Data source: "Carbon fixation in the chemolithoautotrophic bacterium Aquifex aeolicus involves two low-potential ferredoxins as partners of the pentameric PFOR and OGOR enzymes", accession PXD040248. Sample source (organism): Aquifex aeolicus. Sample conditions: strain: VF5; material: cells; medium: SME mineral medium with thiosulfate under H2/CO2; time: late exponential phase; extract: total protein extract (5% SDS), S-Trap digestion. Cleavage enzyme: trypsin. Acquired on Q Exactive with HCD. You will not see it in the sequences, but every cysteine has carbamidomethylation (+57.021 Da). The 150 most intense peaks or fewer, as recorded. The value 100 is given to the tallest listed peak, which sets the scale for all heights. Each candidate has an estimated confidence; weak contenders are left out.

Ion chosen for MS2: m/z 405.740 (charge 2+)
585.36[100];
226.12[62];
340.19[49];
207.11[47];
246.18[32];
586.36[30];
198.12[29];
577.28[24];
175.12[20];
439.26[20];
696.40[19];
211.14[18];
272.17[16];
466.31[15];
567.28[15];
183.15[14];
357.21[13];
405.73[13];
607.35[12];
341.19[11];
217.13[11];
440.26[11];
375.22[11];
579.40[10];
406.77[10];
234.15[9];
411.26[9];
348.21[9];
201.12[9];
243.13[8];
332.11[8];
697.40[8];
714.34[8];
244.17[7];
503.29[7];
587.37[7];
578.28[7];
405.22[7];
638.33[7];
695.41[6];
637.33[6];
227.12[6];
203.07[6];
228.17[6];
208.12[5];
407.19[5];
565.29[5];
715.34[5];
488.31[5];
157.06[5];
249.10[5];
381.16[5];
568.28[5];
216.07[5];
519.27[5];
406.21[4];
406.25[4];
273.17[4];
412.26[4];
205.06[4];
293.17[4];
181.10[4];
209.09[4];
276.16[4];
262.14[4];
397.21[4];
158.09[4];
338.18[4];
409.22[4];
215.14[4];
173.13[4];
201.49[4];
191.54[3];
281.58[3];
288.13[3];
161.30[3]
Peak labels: 198.12 = a2, 209.09 = b2-NH3, 226.12 = b2, 227.12 = b2 isotope, 228.17 = y2-H2O, 246.18 = y2, 340.19 = int PLE, 341.19 = int PLE isotope, 348.21 = y6-H2O++, 357.21 = y6++, 375.22 = y3, 439.26 = int PLEV, 440.26 = int PLEV isotope, 488.31 = y4, 565.29 = b5, 585.36 = y5, 586.36 = y5 isotope, 587.37 = y5 2nd isotope, 695.41 = y6-H2O, 696.40 = y6-NH3, 697.40 = y6-NH3 isotope
Potential peptides:
* PQPLEVK (confident)
PTMs: none | Molecular formula: C37H63N9O11 | Monoisotopic mass: 809.4647 Da | Explained intensity: 50% | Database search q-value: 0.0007 | Measured neutral mass: 809.465 Da